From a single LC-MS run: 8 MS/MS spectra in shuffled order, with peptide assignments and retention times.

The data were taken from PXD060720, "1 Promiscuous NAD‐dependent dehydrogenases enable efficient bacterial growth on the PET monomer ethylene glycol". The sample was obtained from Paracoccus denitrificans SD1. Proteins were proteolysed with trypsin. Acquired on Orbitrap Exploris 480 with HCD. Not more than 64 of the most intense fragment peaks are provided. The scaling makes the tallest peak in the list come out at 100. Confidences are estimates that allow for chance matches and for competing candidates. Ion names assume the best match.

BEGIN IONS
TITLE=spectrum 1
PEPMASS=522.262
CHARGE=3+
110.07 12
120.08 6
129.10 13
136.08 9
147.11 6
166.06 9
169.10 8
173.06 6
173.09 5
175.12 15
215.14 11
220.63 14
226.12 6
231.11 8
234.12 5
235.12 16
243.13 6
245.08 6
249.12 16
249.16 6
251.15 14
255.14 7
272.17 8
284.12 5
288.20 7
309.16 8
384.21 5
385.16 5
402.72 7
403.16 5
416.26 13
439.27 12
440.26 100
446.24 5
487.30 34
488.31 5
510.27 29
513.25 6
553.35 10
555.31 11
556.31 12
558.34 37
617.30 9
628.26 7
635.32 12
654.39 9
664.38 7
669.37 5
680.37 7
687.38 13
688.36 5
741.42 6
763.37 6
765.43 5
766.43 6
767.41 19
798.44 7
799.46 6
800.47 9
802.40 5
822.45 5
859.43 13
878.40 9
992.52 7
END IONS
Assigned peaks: immonium H (110.07); y1 (175.12); b2 (251.15); internal PAD (284.12); y2 (288.20); b6-H2O^2 (309.16); y3 (416.26); y4 (487.30); y5 (558.34); b6-H2O (617.30); b6 (635.32); y6-H2O (669.37); y6 (687.38); b8 (763.37); y7 (802.40); y8 (859.43); b9 (878.40)
Potential peptides:
* IHPADTAGDEAAQIR | confident
Looks chimeric with: KPAAAPAGTGSTLPAPR, charge 3, m/z 521.63; its peaks: y2 (272.17); b5 (439.27); y4 (440.26); y5 (553.35); y6 (654.39); b8 (664.38); y7 (741.42); b9 (765.43); y8 (798.44); b10 (822.45)
Elution time: 23.8 minutes

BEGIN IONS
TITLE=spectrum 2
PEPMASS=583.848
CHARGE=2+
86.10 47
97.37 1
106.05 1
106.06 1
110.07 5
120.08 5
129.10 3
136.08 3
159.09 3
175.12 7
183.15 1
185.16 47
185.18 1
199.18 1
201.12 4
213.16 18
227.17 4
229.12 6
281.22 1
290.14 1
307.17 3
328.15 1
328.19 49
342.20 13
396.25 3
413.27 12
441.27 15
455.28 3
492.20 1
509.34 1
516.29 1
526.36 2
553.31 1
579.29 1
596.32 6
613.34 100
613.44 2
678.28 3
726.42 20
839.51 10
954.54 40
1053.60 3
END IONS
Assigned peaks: immonium L/I (86.10); y1 (175.12); a2 (185.16); internal LL-CO (199.18); internal DL-CO (201.12); b2 (213.16); internal LL (227.17); internal DL (229.12); y5^2 (307.17); b3 (328.19); internal DLL (342.20); a4 (413.27); b4 (441.27); y4 (516.29); y5-NH3 (596.32); y5 (613.34); y6 (726.42); y7 (839.51); y8 (954.54); y9 (1053.60)
Potential peptides:
* LVDLLPLNNR | confident
Elution time: 71.2 minutes

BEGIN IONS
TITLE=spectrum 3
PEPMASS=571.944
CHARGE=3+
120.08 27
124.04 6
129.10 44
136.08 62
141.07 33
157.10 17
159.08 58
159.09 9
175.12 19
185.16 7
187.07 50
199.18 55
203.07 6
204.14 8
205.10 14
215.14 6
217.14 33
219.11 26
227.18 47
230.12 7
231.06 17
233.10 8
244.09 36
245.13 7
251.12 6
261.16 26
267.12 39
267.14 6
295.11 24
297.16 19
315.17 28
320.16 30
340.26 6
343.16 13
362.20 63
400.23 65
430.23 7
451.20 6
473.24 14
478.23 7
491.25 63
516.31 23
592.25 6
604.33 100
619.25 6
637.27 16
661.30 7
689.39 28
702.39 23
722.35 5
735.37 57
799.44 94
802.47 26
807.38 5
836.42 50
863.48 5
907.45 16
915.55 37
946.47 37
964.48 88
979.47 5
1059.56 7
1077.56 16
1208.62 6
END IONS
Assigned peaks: y1-H2O (129.10); immonium Y (136.08); internal GV (157.10); a2 (159.08); b2 (187.07); y2 (204.14); internal TM-CO (205.10); internal MI-CO (217.14); internal GAT (230.12); internal TM (233.10); b3 (244.09); internal MI (245.13); y3 (261.16); internal YM-CO (267.12); internal YM (295.11); a4 (315.17); internal GVY (320.16); b4 (343.16); y4 (362.20); internal GVYM (451.20); y5-H2O (473.24); y5 (491.25); y6 (604.33); b6-H2O (619.25); b6 (637.27); y7 (735.37); b8 (807.38); y8 (836.42); y9 (907.45); y10-H2O (946.47); y10 (964.48); y11-H2O (1059.56); y11 (1077.56)
Potential peptides:
* GEGVYMIGATMLETGGK | confident
Looks chimeric with: LLLLTDVAGVK, charge 2, m/z 571.36; its peaks: b2 (227.18); b3 (340.26); y7 (689.39); y8 (802.47); y9 (915.55)
Elution time: 79.4 minutes

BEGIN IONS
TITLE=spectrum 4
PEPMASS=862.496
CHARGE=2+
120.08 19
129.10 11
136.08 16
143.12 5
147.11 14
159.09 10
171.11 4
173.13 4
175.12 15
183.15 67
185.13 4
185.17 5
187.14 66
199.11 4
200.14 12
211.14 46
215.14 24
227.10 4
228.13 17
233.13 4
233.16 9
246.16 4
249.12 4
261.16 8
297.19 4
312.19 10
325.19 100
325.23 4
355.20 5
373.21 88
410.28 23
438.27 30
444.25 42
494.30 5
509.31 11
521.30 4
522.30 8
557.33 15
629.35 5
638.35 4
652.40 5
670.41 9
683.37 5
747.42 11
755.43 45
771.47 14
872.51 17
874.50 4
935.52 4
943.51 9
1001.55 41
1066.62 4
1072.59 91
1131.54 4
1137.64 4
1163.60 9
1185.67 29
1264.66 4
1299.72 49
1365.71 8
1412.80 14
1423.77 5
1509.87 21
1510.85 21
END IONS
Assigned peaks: y1-H2O (129.10); y1 (147.11); internal LP-CO (183.15); internal IA (185.13); a2 (187.14); internal PE-CO (199.11); internal LN-CO (200.14); internal LP (211.14); b2 (215.14); internal PE (227.10); internal LN (228.13); b3 (312.19); internal PLN (325.19); y3-H2O (355.20); y3 (373.21); internal LPLN (438.27); y4 (444.25); internal PLNIA (509.31); b5-H2O (521.30); b5-NH3 (522.30); y5 (557.33); internal PLNIAE (638.35); b6 (652.40); y6 (670.41); y14^2 (755.43); y7 (771.47); y8 (872.51); b9-H2O (935.52); y9 (1001.55); y10 (1072.59); y11 (1185.67); y12 (1299.72); y13 (1412.80); y14 (1509.87)
Potential peptides:
* TLPLNIAETTLLAPEK | confident
Elution time: 90.9 minutes

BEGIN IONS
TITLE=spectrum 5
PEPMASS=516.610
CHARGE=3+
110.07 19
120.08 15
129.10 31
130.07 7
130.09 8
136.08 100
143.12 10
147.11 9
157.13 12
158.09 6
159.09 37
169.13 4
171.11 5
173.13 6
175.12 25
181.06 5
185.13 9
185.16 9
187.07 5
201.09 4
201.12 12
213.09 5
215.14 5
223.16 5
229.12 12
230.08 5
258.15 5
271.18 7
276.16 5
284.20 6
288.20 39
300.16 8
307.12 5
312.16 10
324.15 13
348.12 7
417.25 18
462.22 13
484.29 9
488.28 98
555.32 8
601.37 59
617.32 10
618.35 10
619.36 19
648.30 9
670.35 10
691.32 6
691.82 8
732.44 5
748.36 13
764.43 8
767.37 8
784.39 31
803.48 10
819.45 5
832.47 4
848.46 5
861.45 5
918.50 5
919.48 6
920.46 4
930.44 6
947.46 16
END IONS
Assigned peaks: immonium Y (136.08); internal LA-CO (157.13); y1-NH3 (158.09); y1 (175.12); internal LA (185.13); internal AD (187.07); internal AE (201.09); internal DN (230.08); y2-NH3 (271.18); y2 (288.20); y3 (417.25); b5 (484.29); y4 (488.28); b6 (555.32); y5 (601.37); b7 (670.35); y6 (764.43); b8-NH3 (767.37); b8 (784.39); y7-NH3 (861.45); b9-NH3 (930.44); b9 (947.46)
Potential peptides:
* KVGQAADNYLAELR | confident
Elution time: 51.1 minutes

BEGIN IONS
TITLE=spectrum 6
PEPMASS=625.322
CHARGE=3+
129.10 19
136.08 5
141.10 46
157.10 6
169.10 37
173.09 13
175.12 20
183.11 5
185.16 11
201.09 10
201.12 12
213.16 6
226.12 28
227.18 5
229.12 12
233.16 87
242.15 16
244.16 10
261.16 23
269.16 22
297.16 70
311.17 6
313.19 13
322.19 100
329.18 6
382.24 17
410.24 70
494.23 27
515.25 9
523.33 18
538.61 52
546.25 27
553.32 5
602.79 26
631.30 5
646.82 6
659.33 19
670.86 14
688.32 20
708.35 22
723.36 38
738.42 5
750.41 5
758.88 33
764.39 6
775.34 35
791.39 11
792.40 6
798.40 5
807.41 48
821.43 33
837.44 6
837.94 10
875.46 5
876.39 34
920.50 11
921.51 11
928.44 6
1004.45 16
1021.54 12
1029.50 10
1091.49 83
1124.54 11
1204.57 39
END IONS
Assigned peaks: internal PA-CO (141.10); internal PA (169.10); y1 (175.12); internal IS-H2O (183.11); internal IS (201.12); internal PAG (226.12); internal II (227.18); a2 (233.16); internal GAI (242.15); b2 (261.16); internal PAGA (297.16); internal AGAI (313.19); y2 (322.19); internal PAGAI (410.24); y4 (494.23); internal PAGAII (523.33); y16^3 (538.61); y10^2 (546.25); y11^2 (602.79); y5 (631.30); y12^2 (659.33); y6 (688.32); y14^2 (723.36); y15^2 (758.88); y7 (775.34); y16-H2O^2 (798.40); y16^2 (807.41); y8 (876.39); y9 (1004.45); y10 (1091.49); y11 (1204.57)
Potential peptides:
* IFPAGAIISQTSGHGDFR | confident
Looks chimeric with: GVATVIWSYPR, charge 2, m/z 624.84; its peaks: b2 (157.10); b4 (329.18); y5 (708.35); y6 (821.43); y7 (920.50)
Elution time: 66.6 minutes

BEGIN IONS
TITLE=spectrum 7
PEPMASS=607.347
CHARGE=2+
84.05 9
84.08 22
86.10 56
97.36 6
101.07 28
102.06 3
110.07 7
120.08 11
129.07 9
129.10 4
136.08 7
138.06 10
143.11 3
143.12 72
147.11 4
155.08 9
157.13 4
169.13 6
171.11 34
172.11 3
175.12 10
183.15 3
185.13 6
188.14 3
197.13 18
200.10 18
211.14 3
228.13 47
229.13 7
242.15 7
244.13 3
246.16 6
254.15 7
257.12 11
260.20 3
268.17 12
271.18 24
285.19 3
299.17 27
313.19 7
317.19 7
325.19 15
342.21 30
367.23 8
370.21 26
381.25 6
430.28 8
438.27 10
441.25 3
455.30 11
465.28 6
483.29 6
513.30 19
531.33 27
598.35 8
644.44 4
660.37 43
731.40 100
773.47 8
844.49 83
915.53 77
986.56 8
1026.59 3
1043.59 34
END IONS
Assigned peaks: immonium E-H2O (84.05); immonium L/I (86.10); internal GA-CO (101.07); immonium E (102.06); internal GA (129.07); a2 (143.12); internal AL-CO (157.13); b2 (171.11); y1 (175.12); internal AL (185.13); internal GAA (200.10); b3 (228.13); y2-NH3 (229.13); internal LGA (242.15); y2 (246.16); a4 (271.18); b4 (299.17); internal LGAA (313.19); y3 (317.19); a5 (342.21); b5 (370.21); y4 (430.28); a6 (455.30); b6-H2O (465.28); b6 (483.29); y5 (531.33); p-H2O^2 (598.35); y6 (660.37); y7 (731.40); y8 (844.49); y9 (915.53); y10 (986.56); y11 (1043.59)
Potential peptides:
* GLGAALAETLAAR | confident
Elution time: 73.7 minutes

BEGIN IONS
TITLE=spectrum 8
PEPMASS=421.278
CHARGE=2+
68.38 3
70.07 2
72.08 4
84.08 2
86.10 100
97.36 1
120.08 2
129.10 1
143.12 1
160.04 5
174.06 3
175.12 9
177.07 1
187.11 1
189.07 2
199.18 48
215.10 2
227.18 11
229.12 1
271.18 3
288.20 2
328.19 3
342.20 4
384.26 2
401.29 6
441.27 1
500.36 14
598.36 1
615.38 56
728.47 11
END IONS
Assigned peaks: immonium V (72.08); immonium L/I (86.10); y1 (175.12); internal DV-CO (187.11); a2 (199.18); internal DV (215.10); b2 (227.18); internal LD (229.12); y2-NH3 (271.18); y2 (288.20); internal LDV (328.19); b3 (342.20); y3-NH3 (384.26); y3 (401.29); b4 (441.27); y4 (500.36); y5-NH3 (598.36); y5 (615.38); y6 (728.47)
Potential peptides:
* LLDVLIR | confident
Elution time: 65.5 minutes